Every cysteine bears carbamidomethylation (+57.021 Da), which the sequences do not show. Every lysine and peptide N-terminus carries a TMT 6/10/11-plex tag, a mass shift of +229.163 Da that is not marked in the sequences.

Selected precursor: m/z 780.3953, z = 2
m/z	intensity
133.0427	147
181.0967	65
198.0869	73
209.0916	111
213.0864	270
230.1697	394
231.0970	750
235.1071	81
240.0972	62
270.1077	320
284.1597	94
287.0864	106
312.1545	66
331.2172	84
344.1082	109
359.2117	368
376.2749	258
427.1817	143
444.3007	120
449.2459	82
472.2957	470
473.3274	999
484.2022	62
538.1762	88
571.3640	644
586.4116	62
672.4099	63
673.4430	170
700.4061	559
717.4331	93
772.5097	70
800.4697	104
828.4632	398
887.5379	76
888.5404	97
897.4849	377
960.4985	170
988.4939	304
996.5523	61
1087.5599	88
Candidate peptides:
1) EIVEQCVLEPD (99%)
Formula: C64[13C]4H111N14[15N]O24S | Mass error: +0.6 ppm | Backbone bonds with an ion: 8 of 10 | Organism: Homo sapiens | Order not shown by the fragments: L8-E9, P10-D11
Ions assigned:
| m/z | ion |
|---|---|
| 133.0427 | immonium C(cam) |
| 213.0864 | y2-H2O |
| 230.1697 | intact tag |
| 231.0970 | y2 |
| 331.2172 | a1 |
| 359.2117 | b1 |
| 444.3007 | a2 |
| 472.2957 | b2 |
| 571.3640 | b3 |
| 672.4099 | a4 |
| 700.4061 | b4 |
| 800.4697 | a5 |
| 828.4632 | b5 |
| 960.4985 | a6 |
| 988.4939 | b6 |
| 1087.5599 | b7 |

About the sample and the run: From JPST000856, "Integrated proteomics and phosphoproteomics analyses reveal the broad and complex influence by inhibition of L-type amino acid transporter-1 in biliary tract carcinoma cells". The specimen is from Homo sapiens. Experimental condition: strain: KKU-213; material: biliary tract cancer cells; extract: whole proteome. The proteins were cleaved with trypsin. The peptides were measured on Q Exactive.